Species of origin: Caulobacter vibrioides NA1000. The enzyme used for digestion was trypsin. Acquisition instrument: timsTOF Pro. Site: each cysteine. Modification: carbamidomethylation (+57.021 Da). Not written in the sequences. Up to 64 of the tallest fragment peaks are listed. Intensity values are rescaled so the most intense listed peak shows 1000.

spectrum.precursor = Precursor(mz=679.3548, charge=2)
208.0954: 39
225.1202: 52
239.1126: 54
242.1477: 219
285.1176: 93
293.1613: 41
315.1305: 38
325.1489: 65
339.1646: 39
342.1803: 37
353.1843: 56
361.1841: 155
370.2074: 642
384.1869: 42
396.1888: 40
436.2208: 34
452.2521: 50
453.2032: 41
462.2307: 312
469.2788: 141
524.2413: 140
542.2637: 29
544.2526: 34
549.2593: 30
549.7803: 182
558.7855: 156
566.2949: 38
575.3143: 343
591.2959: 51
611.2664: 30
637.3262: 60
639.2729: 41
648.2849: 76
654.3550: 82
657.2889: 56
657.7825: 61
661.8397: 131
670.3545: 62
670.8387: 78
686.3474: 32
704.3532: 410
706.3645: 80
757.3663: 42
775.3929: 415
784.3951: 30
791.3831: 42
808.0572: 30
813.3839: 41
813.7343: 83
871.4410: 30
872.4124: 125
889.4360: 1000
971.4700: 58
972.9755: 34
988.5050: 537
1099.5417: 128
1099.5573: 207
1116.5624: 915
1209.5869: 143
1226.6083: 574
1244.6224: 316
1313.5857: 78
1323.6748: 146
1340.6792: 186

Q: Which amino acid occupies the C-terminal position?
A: That is arginine (R).

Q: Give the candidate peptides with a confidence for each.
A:
- IQQVNAELTGER	99%

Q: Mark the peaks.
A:
225.12: b2-NH3+
242.15: b2+
315.13: internal NAE
353.18: b3-NH3+
361.18: y3+
370.21: b3+
436.22: y8-H2O++
452.25: b4-NH3+
462.23: y4+
469.28: b4+
549.78: y10-H2O++
558.79: y10++
566.29: b5-NH3+
575.31: y5+
637.33: b6-NH3+
654.36: b6+
670.35: precursor-H2O++
670.84: precursor-NH3++
686.35: y6-H2O+
704.35: y6+
775.39: y7+
872.41: y8-NH3+
889.44: y8+
971.47: y9-NH3+
988.51: y9+
1099.54: y10-NH3+
1116.56: y10+
1226.61: y11-H2O+
1244.62: y11+

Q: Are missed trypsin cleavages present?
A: No.

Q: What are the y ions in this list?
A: y3, y4, y5, y6, y7, y8, y9, y10 and y11.